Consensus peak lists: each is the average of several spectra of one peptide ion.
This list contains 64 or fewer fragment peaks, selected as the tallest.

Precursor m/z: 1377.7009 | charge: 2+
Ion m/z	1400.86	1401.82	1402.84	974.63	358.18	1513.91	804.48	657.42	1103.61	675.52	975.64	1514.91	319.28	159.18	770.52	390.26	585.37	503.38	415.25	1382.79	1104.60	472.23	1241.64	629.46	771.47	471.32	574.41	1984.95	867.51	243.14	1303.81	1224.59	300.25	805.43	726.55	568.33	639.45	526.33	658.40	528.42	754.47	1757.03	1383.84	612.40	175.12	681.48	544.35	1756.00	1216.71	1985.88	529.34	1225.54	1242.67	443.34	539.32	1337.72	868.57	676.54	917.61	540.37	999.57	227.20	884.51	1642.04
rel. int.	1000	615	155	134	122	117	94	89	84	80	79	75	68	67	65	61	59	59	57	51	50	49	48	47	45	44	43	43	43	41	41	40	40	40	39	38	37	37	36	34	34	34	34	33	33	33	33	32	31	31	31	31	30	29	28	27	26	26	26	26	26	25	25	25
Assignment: LEDLWLNDNQIPSLEGIETALAGSR
Certainty: confident
Theoretical neutral mass: 2753.3872 Da; Share of listed intensity explained: 81%; Residues the ladder does not order: L1-E2, G23-S24
Identified fragments: 1400.86 is y14; 1401.82 is y14+i; 974.63 is y10; 358.18 is b3; 1513.91 is y15; 804.48 is y8; 657.42 is b5; 1103.61 is y11; 675.52 is y7; 975.64 is y10+i; 1514.91 is y15+i; 319.28 is y3; 159.18 is immonium W; 770.52 is b6; 390.26 is y4; 503.38 is y5; 1382.79 is y14-H2O; 1104.60 is y11+i; 1241.64 is b10; 629.46 is a5; 471.32 is b4; 574.41 is y6; 1984.95 is y19; 867.51 is b7-NH3; 243.14 is b2; 1303.81 is y13; 1224.59 is b10-NH3; 805.43 is y8+i; 639.45 is b5-H2O; 1757.03 is y17+i; 175.12 is y1; 1756.00 is y17; 1216.71 is y12; 1985.88 is y19+i; 1225.54 is b10-NH3+i; 1242.67 is b10+i; 443.34 is a4; 1337.72 is b11-NH3; 868.57 is b7-NH3+i; 676.54 is y7+i; 917.61 is y9; 999.57 is b8; 884.51 is b7; 1642.04 is y16

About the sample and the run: Species: Zea mays. Fragmentation was carried out by HCD. Low-resolution MS/MS; allow 0.5 m/z on fragment masses.